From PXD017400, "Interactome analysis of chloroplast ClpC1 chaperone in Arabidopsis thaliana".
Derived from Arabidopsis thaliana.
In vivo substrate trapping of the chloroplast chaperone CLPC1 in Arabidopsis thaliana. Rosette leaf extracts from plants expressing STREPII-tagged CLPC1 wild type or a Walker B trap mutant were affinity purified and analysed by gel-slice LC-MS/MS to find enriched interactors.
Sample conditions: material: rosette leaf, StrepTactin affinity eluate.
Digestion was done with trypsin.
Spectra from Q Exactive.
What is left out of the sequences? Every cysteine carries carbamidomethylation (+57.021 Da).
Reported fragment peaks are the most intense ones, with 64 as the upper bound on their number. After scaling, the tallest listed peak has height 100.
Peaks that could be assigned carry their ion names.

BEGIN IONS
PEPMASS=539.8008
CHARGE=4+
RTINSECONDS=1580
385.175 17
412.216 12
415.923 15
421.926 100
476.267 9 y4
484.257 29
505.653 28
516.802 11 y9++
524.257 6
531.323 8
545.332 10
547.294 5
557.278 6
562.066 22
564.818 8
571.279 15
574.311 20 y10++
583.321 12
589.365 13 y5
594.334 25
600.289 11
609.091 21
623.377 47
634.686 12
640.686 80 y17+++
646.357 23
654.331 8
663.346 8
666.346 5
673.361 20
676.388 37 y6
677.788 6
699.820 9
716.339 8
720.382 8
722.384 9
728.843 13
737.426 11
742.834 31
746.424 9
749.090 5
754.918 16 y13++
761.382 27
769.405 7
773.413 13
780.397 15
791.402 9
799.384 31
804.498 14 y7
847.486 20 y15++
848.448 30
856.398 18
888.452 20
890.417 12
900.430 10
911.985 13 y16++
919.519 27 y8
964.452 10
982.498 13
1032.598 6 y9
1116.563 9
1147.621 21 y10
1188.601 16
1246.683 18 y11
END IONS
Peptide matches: {"VHPEGKYVVDIDKSIDITK": 0.90}
PTMs: none
Formula: C97H158N24O31
Share of listed intensity explained: 27%
Cleavages seen: 12 of 18
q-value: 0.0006
Precursor neutral mass: 2155.174 Da